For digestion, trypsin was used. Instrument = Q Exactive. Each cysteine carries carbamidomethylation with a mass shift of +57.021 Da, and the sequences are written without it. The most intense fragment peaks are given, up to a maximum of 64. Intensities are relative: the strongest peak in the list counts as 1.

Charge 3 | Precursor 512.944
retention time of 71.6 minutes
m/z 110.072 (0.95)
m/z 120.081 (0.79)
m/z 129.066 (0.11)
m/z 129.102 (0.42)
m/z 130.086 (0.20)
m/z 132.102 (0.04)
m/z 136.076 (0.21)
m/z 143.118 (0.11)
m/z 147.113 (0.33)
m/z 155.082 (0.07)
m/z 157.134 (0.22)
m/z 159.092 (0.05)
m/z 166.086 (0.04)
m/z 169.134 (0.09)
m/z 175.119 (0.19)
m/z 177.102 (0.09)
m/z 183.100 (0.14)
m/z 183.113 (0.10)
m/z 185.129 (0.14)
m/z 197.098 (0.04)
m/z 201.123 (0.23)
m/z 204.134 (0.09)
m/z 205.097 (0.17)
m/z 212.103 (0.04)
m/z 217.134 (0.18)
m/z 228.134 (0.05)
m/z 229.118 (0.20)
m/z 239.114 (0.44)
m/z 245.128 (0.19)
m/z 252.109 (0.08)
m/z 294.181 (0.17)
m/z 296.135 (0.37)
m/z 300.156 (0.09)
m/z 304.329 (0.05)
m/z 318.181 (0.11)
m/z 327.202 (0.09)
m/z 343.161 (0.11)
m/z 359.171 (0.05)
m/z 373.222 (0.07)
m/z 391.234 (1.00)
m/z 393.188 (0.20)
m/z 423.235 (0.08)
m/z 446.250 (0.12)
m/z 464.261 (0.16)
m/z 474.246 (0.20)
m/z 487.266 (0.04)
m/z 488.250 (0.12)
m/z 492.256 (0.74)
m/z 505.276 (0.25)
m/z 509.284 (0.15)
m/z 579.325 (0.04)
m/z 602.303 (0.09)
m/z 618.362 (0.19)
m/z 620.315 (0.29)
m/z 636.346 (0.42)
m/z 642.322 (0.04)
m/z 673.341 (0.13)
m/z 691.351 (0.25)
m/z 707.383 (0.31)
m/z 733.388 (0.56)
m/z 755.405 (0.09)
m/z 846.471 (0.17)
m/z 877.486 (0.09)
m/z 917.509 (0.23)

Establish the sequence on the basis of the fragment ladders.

The neutral mass is 1535.810 Da for the 3+ precursor at m/z 512.944.

y fragments, read from the C-terminus, starting with one water and one proton (19.018):
y1 147.113: +128.095 = K
y2 294.181: +147.068 = F
y3 391.234: +97.053 = P
y4 505.276: +114.042 = N
y5 618.362: +113.086 = L/I
y6 733.388: +115.026 = D
y7 846.471: +113.083 = L/I
y8 917.509: +71.038 = A
The gap from the last y ion to the whole peptide (MH+) is 619.31, which corresponds to a stretch of undetermined residues

The b series is read from the N-terminus and starts from a proton (1.007):
b2 239.114: +238.107 = a mass that would fit H + T
b3 296.135: +57.021 = G
b4 393.188: +97.053 = P
b5 492.256: +99.068 = V
b6 620.315: +128.059 = Q
b7 691.351: +71.036 = A

Result: <238.107>GPVQALDLNPFK, incomplete where a mass is shown. Each L may be isoleucine.

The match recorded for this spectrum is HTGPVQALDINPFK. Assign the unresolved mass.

Gap 238.107 -> HT (238.107)
The peptide's calculated mass is 1535.810 Da.

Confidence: 0.99
Peaks accounted for: 110.072: Imm-H, 120.081: Imm-F, 129.102: y1-H2O, 130.086: y1-NH3, 147.113: y1, 155.082: internal-GP, 157.134: internal-AL-CO, 185.129: internal-AL, 197.098: b4^2, 201.123: internal-LD-CO, 212.103: internal-NP, 217.134: internal-PF-CO, 228.134: internal-VQ, 229.118: internal-LD, 239.114: b2, 245.128: internal-PF, 294.181: y2, 296.135: b3, 300.156: internal-ALD, 343.161: internal-DIN, 359.171: internal-NPF, 373.222: y3-H2O, 391.234: y3, 393.188: b4, 464.261: a5, 474.246: b5-H2O, 487.266: y4-H2O, 488.250: y4-NH3, 492.256: b5, 505.276: y4, 602.303: b6-H2O, 618.362: y5, 620.315: b6, 673.341: b7-H2O, 691.351: b7, 733.388: y6, 846.471: y7, 917.509: y8